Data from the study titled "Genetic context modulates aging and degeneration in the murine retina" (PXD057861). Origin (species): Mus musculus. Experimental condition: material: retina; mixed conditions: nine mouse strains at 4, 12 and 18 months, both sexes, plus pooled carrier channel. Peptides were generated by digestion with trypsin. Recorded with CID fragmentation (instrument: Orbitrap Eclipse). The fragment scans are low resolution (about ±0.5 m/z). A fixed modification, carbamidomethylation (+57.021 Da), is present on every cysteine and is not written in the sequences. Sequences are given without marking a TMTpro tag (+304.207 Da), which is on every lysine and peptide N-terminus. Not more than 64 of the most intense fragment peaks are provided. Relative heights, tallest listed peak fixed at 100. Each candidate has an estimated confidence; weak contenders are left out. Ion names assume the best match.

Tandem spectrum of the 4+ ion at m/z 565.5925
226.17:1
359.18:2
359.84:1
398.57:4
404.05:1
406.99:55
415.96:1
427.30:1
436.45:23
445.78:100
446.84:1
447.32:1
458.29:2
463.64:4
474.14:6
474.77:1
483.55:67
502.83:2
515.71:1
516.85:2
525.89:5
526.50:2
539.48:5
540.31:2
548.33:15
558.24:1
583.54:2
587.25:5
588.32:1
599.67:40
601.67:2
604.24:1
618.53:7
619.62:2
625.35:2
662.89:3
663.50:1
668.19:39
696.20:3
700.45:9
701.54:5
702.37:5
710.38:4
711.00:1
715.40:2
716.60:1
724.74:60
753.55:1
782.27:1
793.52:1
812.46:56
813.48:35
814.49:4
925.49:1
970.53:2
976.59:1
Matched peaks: y4 458.29; y5 587.25; y6 715.40; y7 812.46; y7^2 406.99; y11^3 548.33; b3 618.53; b4^2 525.89; b5^2 599.67; b6^2 668.19; b7^2 724.74; b7^3 483.55; y5 iso1 588.32; b3 iso1 619.62; y7 iso1 813.48
Call: VVDKFHIPQEALVR
How sure: 0.99
Calculated monoisotopic mass: 2258.3396 Da
Bonds covered: 8 of 13
Protein match: Rod cGMP-specific 3',5'-cyclic phosphodiesterase subunit alpha (Pde6a, P27664)
Precursor neutral mass: 2258.341 Da
Residues the ladder does not order: V1-D3, A11-R14